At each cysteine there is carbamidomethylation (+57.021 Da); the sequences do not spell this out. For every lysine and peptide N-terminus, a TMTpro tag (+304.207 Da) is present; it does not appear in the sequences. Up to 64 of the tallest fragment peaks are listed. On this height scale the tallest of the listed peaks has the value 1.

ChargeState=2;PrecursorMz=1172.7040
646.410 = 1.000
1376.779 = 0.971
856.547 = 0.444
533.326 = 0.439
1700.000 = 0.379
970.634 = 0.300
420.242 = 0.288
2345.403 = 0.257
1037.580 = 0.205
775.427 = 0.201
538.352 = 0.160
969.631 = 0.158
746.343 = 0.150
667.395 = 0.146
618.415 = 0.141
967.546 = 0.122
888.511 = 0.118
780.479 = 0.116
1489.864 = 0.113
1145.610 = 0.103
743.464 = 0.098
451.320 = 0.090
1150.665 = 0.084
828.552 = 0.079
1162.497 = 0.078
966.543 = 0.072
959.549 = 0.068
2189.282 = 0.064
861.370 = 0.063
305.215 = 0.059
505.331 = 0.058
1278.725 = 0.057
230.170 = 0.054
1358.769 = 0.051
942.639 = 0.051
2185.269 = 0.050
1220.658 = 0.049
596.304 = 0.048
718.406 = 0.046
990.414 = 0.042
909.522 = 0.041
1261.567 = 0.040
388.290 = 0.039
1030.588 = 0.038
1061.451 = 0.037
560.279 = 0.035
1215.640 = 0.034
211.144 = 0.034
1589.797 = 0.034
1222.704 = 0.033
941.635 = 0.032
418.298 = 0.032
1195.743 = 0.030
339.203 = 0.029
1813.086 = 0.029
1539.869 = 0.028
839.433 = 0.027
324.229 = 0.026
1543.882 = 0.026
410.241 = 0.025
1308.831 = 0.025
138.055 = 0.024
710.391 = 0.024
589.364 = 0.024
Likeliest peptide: DLLPLLPGAIAGEIESK
Est. probability: 0.99
Also possible: none close
Modified residues: only the fixed ones; Monoisotopic mass: 2343.3910 Da; Precursor error: +1.0 ppm; Cleavages seen: 15 of 16; Taxon: Rattus norvegicus
Annotation: 646.410 b3 | 856.547 b5 | 533.326 b2 | 420.242 b1 | 1037.580 y7 | 538.352 y2 | 969.631 b6 | 667.395 y3 | 618.415 a3 | 780.479 y4 | 743.464 b4 | 451.320 y1 | 1150.665 y8 | 828.552 a5 | 966.543 y6 | 305.215 whole tag | 505.331 a2 | 1278.725 y10 | 909.522 y5 | 211.144 int LP | 941.635 a6 | 339.203 int LPGA | 324.229 int LLP | 410.241 int PGAIA

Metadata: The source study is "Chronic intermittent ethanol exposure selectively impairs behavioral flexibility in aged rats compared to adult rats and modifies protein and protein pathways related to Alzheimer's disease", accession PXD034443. Sampled organism(s): Rattus norvegicus. For digestion, trypsin was used. The spectra were recorded on Q Exactive HF.